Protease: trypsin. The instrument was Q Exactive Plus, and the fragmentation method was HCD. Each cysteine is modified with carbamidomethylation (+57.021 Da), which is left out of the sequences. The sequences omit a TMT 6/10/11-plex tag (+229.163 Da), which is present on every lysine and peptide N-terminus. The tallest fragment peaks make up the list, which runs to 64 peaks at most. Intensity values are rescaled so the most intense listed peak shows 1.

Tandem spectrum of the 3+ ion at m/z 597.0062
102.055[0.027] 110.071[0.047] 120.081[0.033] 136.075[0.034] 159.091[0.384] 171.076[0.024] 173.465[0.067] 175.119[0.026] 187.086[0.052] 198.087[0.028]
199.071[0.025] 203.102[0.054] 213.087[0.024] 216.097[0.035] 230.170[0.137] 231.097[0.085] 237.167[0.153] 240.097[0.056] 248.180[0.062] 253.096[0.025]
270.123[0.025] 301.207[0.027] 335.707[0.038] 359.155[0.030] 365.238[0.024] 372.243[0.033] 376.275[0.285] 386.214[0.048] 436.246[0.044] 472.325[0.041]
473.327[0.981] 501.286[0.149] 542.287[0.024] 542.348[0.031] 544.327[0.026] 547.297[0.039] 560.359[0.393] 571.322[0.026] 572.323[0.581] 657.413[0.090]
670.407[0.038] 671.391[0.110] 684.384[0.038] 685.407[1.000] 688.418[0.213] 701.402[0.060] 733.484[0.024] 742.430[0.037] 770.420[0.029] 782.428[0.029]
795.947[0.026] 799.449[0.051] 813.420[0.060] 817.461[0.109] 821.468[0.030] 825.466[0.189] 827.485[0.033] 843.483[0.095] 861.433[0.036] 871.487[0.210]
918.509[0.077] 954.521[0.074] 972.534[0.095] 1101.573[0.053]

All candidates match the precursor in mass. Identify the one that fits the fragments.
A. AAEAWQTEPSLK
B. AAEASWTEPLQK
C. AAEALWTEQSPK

Selected: C, AAEALWTEQSPK.

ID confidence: 0.90
Ion assignments:
ion	m/z
y1	376.28
y2	473.33
y2²⁺	237.17
y3	560.36
y4	688.42
y5	817.46
y6	918.51
b1	301.21
b2	372.24
b3	501.29
b4	572.32
b5	685.41
b6	871.49
b7	972.53
b8	1101.57
y3-H2O	542.35
y4-H2O	670.41
y4-NH3	671.39
y4-H2O²⁺	335.71
y5-H2O	799.45
b7-H2O	954.52
a4	544.33
a5	657.41
int. QS-H2O	198.09
int. TE-CO	203.10
int. TE-H2O	213.09
int. QS	216.10
int. TE	231.10
int. TEQ	359.16
immonium E	102.06
immonium W	159.09
tag ion	230.17